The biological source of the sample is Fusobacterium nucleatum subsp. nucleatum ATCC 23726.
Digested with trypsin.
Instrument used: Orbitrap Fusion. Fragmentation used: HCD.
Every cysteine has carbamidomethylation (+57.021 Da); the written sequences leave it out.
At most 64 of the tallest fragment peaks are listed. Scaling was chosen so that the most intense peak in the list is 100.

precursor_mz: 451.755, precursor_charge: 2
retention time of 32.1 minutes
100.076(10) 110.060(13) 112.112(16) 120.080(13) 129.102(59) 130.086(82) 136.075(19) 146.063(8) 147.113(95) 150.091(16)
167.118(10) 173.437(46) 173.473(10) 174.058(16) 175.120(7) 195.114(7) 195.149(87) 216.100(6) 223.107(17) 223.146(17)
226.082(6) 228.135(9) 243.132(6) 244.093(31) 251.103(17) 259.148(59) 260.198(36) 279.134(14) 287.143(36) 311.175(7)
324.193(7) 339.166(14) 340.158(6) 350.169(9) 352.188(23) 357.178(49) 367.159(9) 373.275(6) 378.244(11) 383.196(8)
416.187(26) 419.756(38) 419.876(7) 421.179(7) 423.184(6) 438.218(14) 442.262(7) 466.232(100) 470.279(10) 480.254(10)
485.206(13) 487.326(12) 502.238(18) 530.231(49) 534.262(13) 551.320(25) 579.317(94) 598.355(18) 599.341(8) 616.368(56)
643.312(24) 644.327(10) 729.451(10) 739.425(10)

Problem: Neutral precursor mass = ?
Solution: Applying (m/z − 1.00728) × 2 yields 901.495 Da.

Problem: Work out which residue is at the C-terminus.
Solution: Lysine [K].

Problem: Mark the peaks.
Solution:
147.113: y1
260.198: y2
487.326: y4
616.368: y5
729.451: y6
174.058: b1
287.143: b2
416.187: b3
530.231: b4
643.312: b5
129.102: y1-H2O
130.086: y1-NH3
598.355: y5-H2O
599.341: y5-NH3
146.063: a1
259.148: a2
502.238: a4
339.166: internal LEN-H2O
357.178: internal LEN

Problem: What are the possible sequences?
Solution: [Acetyl]-MLENLIK
Reliability: very strong

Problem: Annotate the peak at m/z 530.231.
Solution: m/z 530.231 represents b4, namely the first 4 residues (MLEN), charge 1+.

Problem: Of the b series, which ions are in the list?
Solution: b1, b2, b3, b4 and b5.

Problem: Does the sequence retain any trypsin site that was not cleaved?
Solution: No missed sites.

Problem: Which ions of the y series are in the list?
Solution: y1, y2, y4, y5 and y6.